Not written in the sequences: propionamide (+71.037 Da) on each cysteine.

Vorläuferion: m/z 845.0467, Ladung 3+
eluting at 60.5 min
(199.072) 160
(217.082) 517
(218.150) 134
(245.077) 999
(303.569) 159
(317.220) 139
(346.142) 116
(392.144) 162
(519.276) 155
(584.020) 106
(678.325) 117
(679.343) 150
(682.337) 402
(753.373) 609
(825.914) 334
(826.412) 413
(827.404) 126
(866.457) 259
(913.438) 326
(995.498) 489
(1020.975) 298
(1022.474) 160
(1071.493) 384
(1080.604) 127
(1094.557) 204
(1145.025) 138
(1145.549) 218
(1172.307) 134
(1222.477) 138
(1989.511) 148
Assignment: DEFTN(deam)TCPSDKEVEIAYSDVAK [medium, 75%]
Neutral mass: 2532.118 Da
What each peak is:
(199.072) 160 "unassigned"
(217.082) 517 "a2+"
(218.150) 134 "y2+"
(245.077) 999 "b2+"
(303.569) 159 "unassigned"
(317.220) 139 "y3+"
(346.142) 116 "unassigned"
(392.144) 162 "b3+"
(519.276) 155 "y5+"
(584.020) 106 "unassigned"
(678.325) 117 "unassigned"
(679.343) 150 "unassigned"
(682.337) 402 "y6+"
(753.373) 609 "y7+"
(825.914) 334 "y15++"
(826.412) 413 "y15++ iso1"
(827.404) 126 "unassigned"
(866.457) 259 "y8+"
(913.438) 326 "unassigned"
(995.498) 489 "y9+"
(1020.975) 298 "y18++"
(1022.474) 160 "unassigned"
(1071.493) 384 "y19++"
(1080.604) 127 "unassigned"
(1094.557) 204 "y10+"
(1145.025) 138 "y20++"
(1145.549) 218 "unassigned"
(1172.307) 134 "unassigned"
(1222.477) 138 "unassigned"
(1989.511) 148 "unassigned"

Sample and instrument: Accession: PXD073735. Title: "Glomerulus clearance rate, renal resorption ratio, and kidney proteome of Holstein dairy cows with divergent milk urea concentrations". Organism of origin: Bos taurus. The sample: strain: German Holstein; material: kidney cortex and medulla; medium: total mixed ration, 15% crude protein. The peptides result from digestion with trypsin. Instrument for these spectra: Q Exactive HF.